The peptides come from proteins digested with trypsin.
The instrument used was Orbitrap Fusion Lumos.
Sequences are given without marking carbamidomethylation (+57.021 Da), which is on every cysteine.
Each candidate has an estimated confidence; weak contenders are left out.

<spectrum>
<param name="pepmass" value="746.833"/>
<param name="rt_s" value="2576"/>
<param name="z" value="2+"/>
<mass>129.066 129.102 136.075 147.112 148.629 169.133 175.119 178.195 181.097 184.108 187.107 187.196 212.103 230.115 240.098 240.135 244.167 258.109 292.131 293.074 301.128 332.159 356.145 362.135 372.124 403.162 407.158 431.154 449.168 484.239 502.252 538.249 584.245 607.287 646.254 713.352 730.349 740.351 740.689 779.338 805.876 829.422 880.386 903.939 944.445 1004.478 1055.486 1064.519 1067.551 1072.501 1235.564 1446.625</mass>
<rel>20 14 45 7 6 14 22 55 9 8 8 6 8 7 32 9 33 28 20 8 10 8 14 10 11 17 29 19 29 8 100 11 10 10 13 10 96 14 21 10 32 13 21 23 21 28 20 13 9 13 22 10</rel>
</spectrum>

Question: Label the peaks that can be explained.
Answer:
147.11 y1
502.25 y4
730.35 y6
829.42 y7
944.45 y8
1072.50 y9
1235.56 y10
258.11 b2
129.10 y1-H2O
484.24 y4-H2O
1055.49 y9-NH3
240.10 b2-H2O
403.16 b3-H2O
646.25 b5-H2O
230.12 a2
292.13 int. QY
356.15 int. PEE
407.16 int. YQD
136.08 immonium Y

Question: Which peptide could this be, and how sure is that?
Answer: EQYQDVPMPEEK (near certain, 99%)

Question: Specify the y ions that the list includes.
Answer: y1, y4, y6, y7, y8, y9 and y10.

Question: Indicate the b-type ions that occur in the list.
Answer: b2.

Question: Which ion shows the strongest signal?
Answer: The peak at m/z 502.252 is assigned to y4, which represents the last 4 residues (PEEK), charge 1+.

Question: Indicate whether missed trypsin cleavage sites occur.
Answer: No missed cleavages.